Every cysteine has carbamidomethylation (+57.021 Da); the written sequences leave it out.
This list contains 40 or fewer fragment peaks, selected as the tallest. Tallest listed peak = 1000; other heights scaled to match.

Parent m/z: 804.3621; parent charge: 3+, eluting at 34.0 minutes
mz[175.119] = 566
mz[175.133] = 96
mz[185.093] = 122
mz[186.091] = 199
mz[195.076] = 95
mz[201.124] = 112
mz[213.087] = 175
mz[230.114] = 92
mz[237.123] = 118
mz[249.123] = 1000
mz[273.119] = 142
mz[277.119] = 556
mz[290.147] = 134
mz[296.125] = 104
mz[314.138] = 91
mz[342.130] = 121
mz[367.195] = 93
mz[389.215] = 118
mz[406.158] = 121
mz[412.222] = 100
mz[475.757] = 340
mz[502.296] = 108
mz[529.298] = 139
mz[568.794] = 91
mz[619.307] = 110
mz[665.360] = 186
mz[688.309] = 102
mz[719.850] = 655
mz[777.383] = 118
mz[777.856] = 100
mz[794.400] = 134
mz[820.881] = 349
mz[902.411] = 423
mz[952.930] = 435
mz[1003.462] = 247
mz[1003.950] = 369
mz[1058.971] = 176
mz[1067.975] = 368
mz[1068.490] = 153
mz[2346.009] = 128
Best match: FEETTYSDSNTADREYIVDR
P(correct): 0.99
Molecular formula: C102H151N27O41 | Calculated mass: 2410.0561 Da | Explained intensity: 72% | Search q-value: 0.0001 | Source protein: Peroxisomal biogenesis factor 19 (MMYC01_200315, A0A175WI47) | Protein's organism: Madurella mycetomatis | Neutral mass: 2410.064 Da | Residues the ladder does not order: F1-E2, S7-D8, S9-N10, A12-D13
Fragment annotation: y1 = 175.119; y2 = 290.147; y3 = 389.215; y4 = 502.296; y5 = 665.360; y6 = 794.400; y7++ = 475.757; y9++ = 568.794; y10++ = 619.307; y12++ = 719.850; y14++ = 820.881; y15++ = 902.411; y16++ = 952.930; y17++ = 1003.462; y18++ = 1067.975; b2 = 277.119; b3 = 406.158; y2-NH3 = 273.119; y6-NH3 = 777.383; y18-H2O++ = 1058.971; a2 = 249.123

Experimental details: Sample origin: Madurella mycetomatis. Conditions of this sample: strain: MM55; material: mycelia; treatment: iron limitation; time: 7 days; medium: iron-deplete yeast nitrogen base with glucose and glutamine, pH 6.5; extract: SDS lysate, FASP tryptic digest. Digestion protease: trypsin. Instrument: Q Exactive; fragmentation: HCD.